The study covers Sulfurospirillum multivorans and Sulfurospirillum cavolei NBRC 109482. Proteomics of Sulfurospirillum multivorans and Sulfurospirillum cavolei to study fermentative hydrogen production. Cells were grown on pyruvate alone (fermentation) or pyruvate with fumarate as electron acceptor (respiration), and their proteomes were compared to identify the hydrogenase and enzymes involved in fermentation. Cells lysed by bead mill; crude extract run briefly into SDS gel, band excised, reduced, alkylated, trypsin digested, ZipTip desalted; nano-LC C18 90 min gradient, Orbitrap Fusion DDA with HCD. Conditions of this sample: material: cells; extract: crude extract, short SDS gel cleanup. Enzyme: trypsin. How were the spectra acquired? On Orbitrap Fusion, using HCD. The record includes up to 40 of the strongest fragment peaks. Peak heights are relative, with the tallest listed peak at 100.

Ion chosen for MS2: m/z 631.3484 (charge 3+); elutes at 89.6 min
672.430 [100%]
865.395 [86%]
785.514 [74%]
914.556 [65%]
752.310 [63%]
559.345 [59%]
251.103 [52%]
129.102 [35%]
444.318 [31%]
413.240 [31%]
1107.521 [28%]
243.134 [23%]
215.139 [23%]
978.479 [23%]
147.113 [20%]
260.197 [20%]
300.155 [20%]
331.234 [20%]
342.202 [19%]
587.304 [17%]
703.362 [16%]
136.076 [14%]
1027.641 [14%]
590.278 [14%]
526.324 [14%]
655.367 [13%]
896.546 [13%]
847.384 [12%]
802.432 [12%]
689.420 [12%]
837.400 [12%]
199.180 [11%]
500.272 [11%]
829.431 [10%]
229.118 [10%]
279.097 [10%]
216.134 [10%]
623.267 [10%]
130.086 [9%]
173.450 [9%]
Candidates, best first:
* DYSKEEILEIIDLAIK: 99%
Molecular formula: C86H142N18O29 | Matched intensity: 88% | Source protein: Ornithine carbamoyltransferase (argF, A0AA86AKA3) | Protein positions: 9-24 | Protein's organism: Sulfurospirillum multivorans | Order not shown by the fragments: D1-Y2, S3-E5
Peak identities: 672.430 (y6), 865.395 (b7), 785.514 (y7), 914.556 (y8), 752.310 (b6), 559.345 (y5), 251.103 (a2), 129.102 (y1-H2O), 444.318 (y4), 413.240 (internal IDLA), 1107.521 (b9), 243.134 (internal EI), 215.139 (internal EI-CO), 978.479 (b8), 147.113 (y1), 260.197 (y2), 300.155 (internal DLA), 331.234 (y3), 342.202 (internal IID), 136.076 (immonium Y), 1027.641 (y9), 896.546 (y8-H2O), 847.384 (b7-H2O), 837.400 (a7), 500.272 (internal KEEI), 229.118 (internal ID), 279.097 (b2), 216.134 (internal SK), 623.267 (b5), 130.086 (y1-NH3)